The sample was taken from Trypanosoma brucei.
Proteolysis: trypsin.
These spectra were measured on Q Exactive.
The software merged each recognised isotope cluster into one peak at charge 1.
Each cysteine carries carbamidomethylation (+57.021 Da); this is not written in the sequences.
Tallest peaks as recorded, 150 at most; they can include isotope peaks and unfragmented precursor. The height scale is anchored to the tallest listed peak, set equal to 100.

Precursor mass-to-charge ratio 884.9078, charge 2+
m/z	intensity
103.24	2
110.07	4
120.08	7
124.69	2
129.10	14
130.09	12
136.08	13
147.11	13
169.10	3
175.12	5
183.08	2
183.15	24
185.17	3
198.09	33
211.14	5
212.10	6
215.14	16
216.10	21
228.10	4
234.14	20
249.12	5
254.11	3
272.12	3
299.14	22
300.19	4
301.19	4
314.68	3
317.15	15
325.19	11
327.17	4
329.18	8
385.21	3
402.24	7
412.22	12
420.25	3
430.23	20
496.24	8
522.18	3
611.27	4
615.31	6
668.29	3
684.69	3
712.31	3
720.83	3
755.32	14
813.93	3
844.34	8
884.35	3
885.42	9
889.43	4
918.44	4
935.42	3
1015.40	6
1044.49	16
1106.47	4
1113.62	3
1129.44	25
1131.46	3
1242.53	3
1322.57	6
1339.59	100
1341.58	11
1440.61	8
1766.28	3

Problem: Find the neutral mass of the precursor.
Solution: It is 1767.801 Da, since (m/z − 1.00728) × 2 gives that value.

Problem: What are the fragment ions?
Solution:
* 120.08 = imm F
* 129.10 = y1-H2O
* 130.09 = y1-NH3
* 147.11 = y1
* 183.15 = PI-CO internal
* 198.09 = b3-H2O
* 211.14 = PI internal
* 215.14 = LT internal
* 216.10 = b3
* 234.14 = y2
* 301.19 = a4
* 325.19 = PIN internal
* 329.18 = b4
* 402.24 = a5
* 412.22 = b5-H2O
* 430.23 = b5
* 496.24 = y4
* 611.27 = y5
* 668.29 = y6
* 712.31 = y13-NH3^2
* 720.83 = y13^2
* 755.32 = y7
* 1015.40 = y9
* 1129.44 = y10
* 1242.53 = y11
* 1322.57 = y12-NH3
* 1339.59 = y12

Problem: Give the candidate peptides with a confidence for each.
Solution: GSALTPINMESGN[+0.9840]FDSK [very high]

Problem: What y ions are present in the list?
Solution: y1, y2, y4, y5, y6, y7, y9, y10, y11, y12 and y13.

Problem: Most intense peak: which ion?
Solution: For m/z 1339.59, the assignment is y12: the last 12 residues (PINMESGNFDSK), charge 1+.

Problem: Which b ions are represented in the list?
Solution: b3, b4 and b5.